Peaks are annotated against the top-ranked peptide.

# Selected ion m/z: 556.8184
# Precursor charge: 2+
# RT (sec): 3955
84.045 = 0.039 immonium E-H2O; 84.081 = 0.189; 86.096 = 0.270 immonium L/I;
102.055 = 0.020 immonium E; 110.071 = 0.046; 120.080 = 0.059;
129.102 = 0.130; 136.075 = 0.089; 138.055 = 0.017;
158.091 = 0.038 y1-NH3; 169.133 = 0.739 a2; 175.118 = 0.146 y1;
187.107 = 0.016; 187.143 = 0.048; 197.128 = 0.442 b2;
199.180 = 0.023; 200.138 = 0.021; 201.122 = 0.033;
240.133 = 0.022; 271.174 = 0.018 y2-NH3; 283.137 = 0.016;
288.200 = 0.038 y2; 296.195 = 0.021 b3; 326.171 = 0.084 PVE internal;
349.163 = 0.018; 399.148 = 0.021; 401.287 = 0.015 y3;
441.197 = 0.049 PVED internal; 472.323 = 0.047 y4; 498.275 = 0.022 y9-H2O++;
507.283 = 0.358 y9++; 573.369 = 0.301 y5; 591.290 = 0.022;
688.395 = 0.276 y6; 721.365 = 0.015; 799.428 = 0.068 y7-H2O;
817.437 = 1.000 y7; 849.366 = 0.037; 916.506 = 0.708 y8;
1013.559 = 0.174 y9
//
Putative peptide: VPVEDTALIR
Estimated probability: 99%
Matched intensity: 86% | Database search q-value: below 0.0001 | Residues the ladder does not order: none

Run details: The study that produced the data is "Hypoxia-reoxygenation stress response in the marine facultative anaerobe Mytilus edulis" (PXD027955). Taxonomy: Mytilus edulis. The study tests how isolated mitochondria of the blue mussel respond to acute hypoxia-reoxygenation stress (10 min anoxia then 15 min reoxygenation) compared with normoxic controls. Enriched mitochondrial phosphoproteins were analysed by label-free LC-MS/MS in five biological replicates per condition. Sample conditions: material: digestive gland mitochondria; extract: phosphoprotein enrichment; treatment: hypoxia-reoxygenation (10 min anoxia, 15 min reoxygenation). Enzymatic digestion was performed using trypsin. Instrument = Q Exactive.